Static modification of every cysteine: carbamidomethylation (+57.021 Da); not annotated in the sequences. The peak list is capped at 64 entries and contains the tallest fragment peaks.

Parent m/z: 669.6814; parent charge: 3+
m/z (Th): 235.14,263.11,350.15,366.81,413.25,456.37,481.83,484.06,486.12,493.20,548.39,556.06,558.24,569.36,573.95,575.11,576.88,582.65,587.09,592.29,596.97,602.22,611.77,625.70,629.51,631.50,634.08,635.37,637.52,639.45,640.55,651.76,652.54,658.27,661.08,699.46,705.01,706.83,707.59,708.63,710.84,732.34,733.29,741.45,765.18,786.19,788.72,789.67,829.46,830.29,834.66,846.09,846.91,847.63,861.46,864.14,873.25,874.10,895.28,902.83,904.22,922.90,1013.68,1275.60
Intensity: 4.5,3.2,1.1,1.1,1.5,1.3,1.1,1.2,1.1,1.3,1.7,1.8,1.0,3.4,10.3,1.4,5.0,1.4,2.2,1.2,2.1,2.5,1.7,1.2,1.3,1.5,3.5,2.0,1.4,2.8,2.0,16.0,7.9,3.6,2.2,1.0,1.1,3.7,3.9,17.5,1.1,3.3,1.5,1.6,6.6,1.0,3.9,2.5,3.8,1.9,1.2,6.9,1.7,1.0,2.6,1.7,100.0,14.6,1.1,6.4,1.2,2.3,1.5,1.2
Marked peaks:
873.25: y17++
708.63: y14++
651.76: y13++
573.95: y11++
765.18: y15++
235.14: a2
732.34: y6
263.11: b2
861.46: b8
635.37: y5
733.29: y6 iso1
Likeliest peptide: YVSEIIGVGGGKDPSEMLR
Posterior probability: 99%
Next best: none
Mods: none | Chemical formula: C87H143N23O29S | Theoretical neutral mass: 2006.0143 Da | Matched intensity: 56% | Bond coverage: 7 of 18 | Protein: Thimet oligopeptidase A, putative (Tb07.8P12.250, Q57U35) | Residues: 649-667 | Protein's organism: Trypanosoma brucei | Observed mass: 2006.022 Da

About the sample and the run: Species: Trypanosoma brucei. Experimental condition: material: cell lysate; treatment: affinity pull-down with TbUMSBP2 bait; extract: high-salt eluate, SDS-PAGE gel band, tryptic digest. The protease here was trypsin. Fragmentation by CID; spectra measured on LTQ Orbitrap. Low-resolution MS/MS; allow 0.5 m/z on fragment masses.